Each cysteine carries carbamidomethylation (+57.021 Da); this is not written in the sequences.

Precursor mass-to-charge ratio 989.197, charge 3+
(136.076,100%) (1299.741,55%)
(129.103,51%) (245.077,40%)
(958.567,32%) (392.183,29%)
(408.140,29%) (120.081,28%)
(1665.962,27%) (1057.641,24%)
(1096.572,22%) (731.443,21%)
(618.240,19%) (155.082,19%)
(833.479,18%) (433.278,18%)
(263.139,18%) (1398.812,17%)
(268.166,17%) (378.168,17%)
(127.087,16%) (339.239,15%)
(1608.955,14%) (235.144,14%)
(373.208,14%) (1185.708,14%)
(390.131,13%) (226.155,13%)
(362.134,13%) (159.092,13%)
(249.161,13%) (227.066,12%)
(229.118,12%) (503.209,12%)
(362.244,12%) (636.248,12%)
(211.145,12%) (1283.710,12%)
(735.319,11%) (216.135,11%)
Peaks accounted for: {"362.244": "y3", "433.278": "y4", "731.443": "y7", "958.567": "y9", "1057.641": "y10", "1185.708": "y11", "1299.741": "y12", "1398.812": "y13", "1608.955": "y15", "1665.962": "y16", "833.479": "y16++", "245.077": "b2", "408.140": "b3", "636.248": "b5", "735.319": "b6", "129.103": "y1-H2O", "227.066": "b2-H2O", "390.131": "b3-H2O", "503.209": "b4-H2O", "618.240": "b5-H2O", "127.087": "int. GP-CO", "155.082": "int. GP", "211.145": "int. PL", "216.135": "int. SK", "229.118": "int. LD", "235.144": "int. VY-CO", "263.139": "int. VY", "268.166": "int. GPL", "378.168": "int. DVY", "392.183": "int. DYL", "120.081": "imm. F", "136.076": "imm. Y"}
Possible peptides:
  EDYLDVYVFGVGPLVNQVNINALASKK (99%)
PTMs: none
Chemical formula: C136H213N33O41
Calculated mass: 2964.5597 Da
Backbone bonds with an ion: 14 of 26
Protein: Complement factor B (CFB, P00751)
Position in protein: 420-446

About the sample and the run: Derived from Homo sapiens. The sample: material: serum; clinical group: HLA-conferred type 1 diabetes risk; time: time of delivery. The enzyme used for digestion was trypsin. Data were collected with HCD fragmentation on Q Exactive HF.